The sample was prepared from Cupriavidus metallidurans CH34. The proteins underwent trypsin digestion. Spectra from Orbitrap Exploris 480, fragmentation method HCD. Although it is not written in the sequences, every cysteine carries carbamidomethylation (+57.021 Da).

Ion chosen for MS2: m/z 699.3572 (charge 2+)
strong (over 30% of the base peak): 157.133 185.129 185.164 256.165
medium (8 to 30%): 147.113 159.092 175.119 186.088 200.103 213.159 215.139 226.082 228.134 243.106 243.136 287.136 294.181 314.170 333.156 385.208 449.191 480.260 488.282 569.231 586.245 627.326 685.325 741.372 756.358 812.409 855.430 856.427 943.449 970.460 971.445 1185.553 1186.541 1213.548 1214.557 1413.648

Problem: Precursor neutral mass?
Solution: 1396.700 Da. Working: subtract the proton mass 1.00728 from the m/z, then multiply by 2.

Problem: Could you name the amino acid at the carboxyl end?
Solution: Lysine [K].

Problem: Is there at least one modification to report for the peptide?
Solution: Negative.

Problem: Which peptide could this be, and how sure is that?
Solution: VLNQMANFWFK
Conf.: confident, 99%

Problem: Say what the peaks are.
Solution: 147.113 (y1) | 159.092 (W immonium) | 185.164 (a2) | 213.159 (b2) | 294.181 (y2) | 333.156 (ANF internal) | 480.260 (y3) | 627.326 (y4) | 741.372 (y5) | 812.409 (y6) | 943.449 (y7) | 1185.553 (y9)
Likely interfering peptide: AIALELAAQGWDVAVHCNR/3 at m/z 698.69, with 175.119 (y1) | 185.129 (b2) | 256.165 (b3) | 449.191 (y3) | 756.358 (y6) | 855.430 (y7) | 1213.548 (y10)